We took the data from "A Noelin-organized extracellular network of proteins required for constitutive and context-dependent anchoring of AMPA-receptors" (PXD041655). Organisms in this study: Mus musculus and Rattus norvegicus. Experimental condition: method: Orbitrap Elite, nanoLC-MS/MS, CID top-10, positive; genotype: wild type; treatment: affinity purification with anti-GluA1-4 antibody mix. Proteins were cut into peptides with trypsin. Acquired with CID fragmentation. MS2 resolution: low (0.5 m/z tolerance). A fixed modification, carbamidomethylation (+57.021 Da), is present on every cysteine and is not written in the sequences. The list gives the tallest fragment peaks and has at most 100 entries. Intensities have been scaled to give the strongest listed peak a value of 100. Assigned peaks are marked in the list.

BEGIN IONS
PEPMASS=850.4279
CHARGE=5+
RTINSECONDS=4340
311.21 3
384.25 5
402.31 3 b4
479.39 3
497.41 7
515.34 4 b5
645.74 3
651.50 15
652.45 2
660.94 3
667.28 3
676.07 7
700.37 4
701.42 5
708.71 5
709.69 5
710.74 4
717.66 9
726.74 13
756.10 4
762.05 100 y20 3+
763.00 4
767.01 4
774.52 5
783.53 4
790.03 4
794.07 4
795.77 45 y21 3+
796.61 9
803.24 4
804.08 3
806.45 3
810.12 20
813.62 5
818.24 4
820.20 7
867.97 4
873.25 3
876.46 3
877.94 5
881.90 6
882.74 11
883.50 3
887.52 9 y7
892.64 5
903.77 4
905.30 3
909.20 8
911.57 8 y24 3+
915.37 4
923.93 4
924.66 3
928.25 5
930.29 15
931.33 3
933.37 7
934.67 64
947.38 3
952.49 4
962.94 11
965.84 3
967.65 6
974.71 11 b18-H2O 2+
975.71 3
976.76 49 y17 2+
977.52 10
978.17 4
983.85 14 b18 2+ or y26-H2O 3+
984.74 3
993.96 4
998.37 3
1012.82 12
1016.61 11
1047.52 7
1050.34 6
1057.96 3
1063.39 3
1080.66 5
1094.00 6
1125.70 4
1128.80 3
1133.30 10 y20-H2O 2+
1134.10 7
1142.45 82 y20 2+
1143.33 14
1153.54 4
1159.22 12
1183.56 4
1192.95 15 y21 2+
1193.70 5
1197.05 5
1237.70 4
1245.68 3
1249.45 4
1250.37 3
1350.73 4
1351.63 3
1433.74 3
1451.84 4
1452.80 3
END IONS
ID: SVNTITSFCGTLHVSFITPSFPTDGTHPFVIQMRPDLK
Confidence in the match: fairly confident
Modifications: only the fixed ones; Formula: C192H295N49O56S2; Explained intensity: 40%; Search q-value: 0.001; Neutral mass: 4247.103 Da